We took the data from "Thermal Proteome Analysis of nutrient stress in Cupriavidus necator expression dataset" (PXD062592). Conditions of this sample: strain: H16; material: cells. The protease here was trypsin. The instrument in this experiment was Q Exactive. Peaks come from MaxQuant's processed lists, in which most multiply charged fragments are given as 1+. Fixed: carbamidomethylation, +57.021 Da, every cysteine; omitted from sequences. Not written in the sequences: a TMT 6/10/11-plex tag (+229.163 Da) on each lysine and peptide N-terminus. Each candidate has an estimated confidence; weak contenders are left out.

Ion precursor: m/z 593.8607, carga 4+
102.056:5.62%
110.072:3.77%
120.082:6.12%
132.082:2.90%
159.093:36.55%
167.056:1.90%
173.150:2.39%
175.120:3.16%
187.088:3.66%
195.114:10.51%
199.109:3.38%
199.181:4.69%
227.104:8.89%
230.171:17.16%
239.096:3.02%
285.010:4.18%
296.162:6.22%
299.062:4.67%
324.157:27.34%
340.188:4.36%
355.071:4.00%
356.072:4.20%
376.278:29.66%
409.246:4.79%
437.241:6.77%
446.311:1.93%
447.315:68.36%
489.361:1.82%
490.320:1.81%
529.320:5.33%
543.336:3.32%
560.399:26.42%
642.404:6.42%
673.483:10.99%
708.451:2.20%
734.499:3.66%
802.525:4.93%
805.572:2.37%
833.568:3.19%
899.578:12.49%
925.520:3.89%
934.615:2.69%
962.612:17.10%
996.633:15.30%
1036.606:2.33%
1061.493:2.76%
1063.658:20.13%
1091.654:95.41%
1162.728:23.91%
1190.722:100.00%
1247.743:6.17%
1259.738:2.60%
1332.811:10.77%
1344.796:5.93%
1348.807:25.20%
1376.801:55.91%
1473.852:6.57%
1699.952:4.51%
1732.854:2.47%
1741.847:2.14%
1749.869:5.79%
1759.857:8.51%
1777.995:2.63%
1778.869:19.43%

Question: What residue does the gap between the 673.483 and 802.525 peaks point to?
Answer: For a gap of 129.042, the match is glutamate (E), with residue mass 129.043.

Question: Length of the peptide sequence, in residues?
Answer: Number of residues: 14.

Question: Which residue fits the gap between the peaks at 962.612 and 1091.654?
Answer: The gap comes to 129.042. The residue that fits is glutamate (E), residue mass 129.043.

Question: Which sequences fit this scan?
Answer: FKVEEVWPPELIAK
Match probability: 99%

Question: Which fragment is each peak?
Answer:
m/z 1190.722: b6
m/z 1091.654: b5
m/z 447.315: y2
m/z 1376.801: b7
m/z 159.093: immonium W
m/z 376.278: y1
m/z 324.157: int PPE
m/z 560.399: y3
m/z 1348.807: a7
m/z 1162.728: a6
m/z 1063.658: a5
m/z 230.171: intact tag
m/z 962.612: b4
m/z 996.633: y7
m/z 899.578: y6
m/z 673.483: y4
m/z 195.114: int PP
m/z 227.104: int PE
m/z 437.241: int PPEL
m/z 1473.852: b8
m/z 120.082: immonium F
m/z 102.056: immonium E
m/z 802.525: y5
m/z 1699.952: b10
m/z 340.188: int PEL
m/z 734.499: b2
m/z 199.109: int PE-CO
m/z 833.568: b3
m/z 934.615: a4
m/z 805.572: a3